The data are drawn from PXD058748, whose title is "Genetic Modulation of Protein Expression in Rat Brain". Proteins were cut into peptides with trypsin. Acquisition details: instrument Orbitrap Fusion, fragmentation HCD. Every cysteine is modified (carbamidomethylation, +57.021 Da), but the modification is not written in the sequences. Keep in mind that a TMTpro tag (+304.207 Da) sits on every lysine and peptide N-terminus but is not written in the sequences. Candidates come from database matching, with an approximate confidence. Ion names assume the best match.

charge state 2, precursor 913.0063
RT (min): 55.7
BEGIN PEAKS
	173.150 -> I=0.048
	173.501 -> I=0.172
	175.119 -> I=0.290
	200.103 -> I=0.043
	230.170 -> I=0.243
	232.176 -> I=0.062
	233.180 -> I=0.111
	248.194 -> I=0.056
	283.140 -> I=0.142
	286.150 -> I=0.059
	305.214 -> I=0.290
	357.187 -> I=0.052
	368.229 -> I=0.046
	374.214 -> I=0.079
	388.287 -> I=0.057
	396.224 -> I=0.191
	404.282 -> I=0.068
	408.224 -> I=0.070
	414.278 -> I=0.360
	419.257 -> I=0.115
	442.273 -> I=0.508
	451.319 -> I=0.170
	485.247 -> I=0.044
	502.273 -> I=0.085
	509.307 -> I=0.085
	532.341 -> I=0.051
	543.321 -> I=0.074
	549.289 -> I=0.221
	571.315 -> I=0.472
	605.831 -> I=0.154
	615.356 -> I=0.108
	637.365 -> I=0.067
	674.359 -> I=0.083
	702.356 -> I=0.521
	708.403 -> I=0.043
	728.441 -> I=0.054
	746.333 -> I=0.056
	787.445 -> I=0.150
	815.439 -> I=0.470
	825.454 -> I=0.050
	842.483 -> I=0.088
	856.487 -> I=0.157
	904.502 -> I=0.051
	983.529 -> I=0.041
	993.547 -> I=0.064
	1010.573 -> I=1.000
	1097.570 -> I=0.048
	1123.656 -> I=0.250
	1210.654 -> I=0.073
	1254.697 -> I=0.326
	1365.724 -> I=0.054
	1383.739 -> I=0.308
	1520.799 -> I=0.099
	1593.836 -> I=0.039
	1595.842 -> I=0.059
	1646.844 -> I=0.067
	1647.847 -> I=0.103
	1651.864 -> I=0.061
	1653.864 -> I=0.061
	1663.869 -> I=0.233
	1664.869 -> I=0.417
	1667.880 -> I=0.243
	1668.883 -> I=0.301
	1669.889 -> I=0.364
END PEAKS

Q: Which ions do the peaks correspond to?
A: y9 at 1010.573 | b3 at 702.356 | b1 at 442.273 | b2 at 571.315 | b4 at 815.439 | a1 at 414.278 | y11 at 1254.697 | y12 at 1383.739 | y1 at 175.119 | cleaved tag at 305.214 | y10 at 1123.656 | b7++ at 549.289 | internal LPAN at 396.224 | b8++ at 605.831 | a4 at 787.445 | internal PAN at 283.140 | y5 at 615.356 | y7 at 842.483 | y4 at 502.273 | internal PANLI at 509.307 | a3 at 674.359 | y3 at 374.214 | a2 at 543.321 | b8 at 1210.654 | internal PANLIQ at 637.365 | y9-NH3 at 993.547 | y2-NH3 at 286.150 | y6 at 728.441 | y12-H2O at 1365.724 | y3-NH3 at 357.187 | y7-NH3 at 825.454 | b7 at 1097.570 | y4-NH3 at 485.247 | internal QA at 200.103 | b6 at 983.529

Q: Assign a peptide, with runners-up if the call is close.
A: {"HEMLPANLIQAQR": 0.99}

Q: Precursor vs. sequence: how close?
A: Using the theoretical m/z of 913.0073, one obtains an error of -1.1 ppm.

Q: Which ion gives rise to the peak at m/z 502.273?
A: The ion y4 accounts for m/z 502.273: the last 4 residues (QAQR), charge 1+.